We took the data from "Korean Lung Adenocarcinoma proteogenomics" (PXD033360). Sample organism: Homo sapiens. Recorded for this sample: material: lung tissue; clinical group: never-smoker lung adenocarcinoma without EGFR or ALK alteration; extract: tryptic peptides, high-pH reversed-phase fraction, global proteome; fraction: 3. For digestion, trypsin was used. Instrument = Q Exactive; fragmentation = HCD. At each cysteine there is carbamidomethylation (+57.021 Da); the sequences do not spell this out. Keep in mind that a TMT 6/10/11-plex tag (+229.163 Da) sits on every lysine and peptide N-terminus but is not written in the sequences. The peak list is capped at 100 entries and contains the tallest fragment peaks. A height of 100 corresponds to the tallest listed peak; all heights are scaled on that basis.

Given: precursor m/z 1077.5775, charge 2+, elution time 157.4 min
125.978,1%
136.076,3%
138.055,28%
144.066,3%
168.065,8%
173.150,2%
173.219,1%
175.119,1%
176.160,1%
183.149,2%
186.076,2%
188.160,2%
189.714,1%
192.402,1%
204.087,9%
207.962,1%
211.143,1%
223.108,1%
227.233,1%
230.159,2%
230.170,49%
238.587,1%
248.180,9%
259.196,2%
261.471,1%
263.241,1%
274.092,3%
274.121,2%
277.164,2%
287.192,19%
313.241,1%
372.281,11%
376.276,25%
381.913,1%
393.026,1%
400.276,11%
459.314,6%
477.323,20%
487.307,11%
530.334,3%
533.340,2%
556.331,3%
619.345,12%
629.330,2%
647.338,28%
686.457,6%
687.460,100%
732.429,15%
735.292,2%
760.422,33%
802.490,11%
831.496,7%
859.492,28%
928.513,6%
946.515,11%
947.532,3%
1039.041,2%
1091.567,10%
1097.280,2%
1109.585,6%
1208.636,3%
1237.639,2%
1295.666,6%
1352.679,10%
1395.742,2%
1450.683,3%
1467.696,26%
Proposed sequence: GLSCLVSYQDDPLTK (confidence 0.99)
PTMs: only the fixed ones; Monoisotopic mass: 2153.1444 Da; Matched intensity: 81%; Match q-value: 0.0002; Protein match: Signal transducer and activator of transcription 2 (STAT2, P52630); Observed mass: 2153.140 Da; Residues whose order the peaks leave open: P12-L13
Peak identities: 136.076: imm Y | 183.149: int PL-CO | 211.143: int PL | 230.170: intact tag | 259.196: a1 | 274.121: int CL | 287.192: b1 | 372.281: a2 | 376.276: y1 | 400.276: b2 | 459.314: a3 | 477.323: y2 | 487.307: b3 | 619.345: a4 | 629.330: b4-H2O | 647.338: b4 | 687.460: y4 | 732.429: a5 | 760.422: b5 | 802.490: y5 | 831.496: a6 | 859.492: b6 | 928.513: b7-H2O | 946.515: b7 | 1091.567: b8-H2O | 1109.585: b8 | 1208.636: y8 | 1237.639: b9 | 1295.666: y9 | 1352.679: b10 | 1450.683: b11-NH3 | 1467.696: b11